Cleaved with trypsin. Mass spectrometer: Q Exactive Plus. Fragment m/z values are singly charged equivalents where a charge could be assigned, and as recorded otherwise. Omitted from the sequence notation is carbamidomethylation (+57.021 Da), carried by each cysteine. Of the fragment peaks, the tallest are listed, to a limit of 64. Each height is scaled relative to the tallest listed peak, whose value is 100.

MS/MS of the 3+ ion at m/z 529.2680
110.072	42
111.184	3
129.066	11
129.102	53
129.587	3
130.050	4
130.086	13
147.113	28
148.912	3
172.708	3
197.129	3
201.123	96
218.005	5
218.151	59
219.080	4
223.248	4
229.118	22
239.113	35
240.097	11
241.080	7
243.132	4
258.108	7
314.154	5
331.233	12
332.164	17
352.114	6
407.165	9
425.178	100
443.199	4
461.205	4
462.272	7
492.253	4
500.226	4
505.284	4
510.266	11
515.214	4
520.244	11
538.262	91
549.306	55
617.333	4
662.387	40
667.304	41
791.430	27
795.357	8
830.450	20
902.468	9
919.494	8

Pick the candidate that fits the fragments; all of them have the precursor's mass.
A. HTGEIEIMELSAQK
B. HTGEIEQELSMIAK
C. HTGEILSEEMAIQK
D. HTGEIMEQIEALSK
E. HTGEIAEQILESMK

Answer: B, HTGEIEQELSMIAK.

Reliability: firm
Identified fragments: {"110.072": "imm H", "129.102": "y1-H2O+", "130.086": "y1-NH3+", "147.113": "y1+", "201.123": "y2-NH3+", "218.151": "y2+", "219.080": "int SM", "239.113": "b2+", "240.097": "int EQ-H2O", "243.132": "int EI", "258.108": "int EQ", "314.154": "int LSM-H2O", "331.233": "y3+", "332.164": "int LSM", "407.165": "b4-H2O+", "425.178": "b4+", "461.205": "int ELSM", "462.272": "y4+", "510.266": "a5+", "520.244": "b5-H2O+", "538.262": "b5+", "549.306": "y5+", "662.387": "y6+", "667.304": "b6+", "791.430": "y7+", "795.357": "b7+", "902.468": "y8-NH3+", "919.494": "y8+"}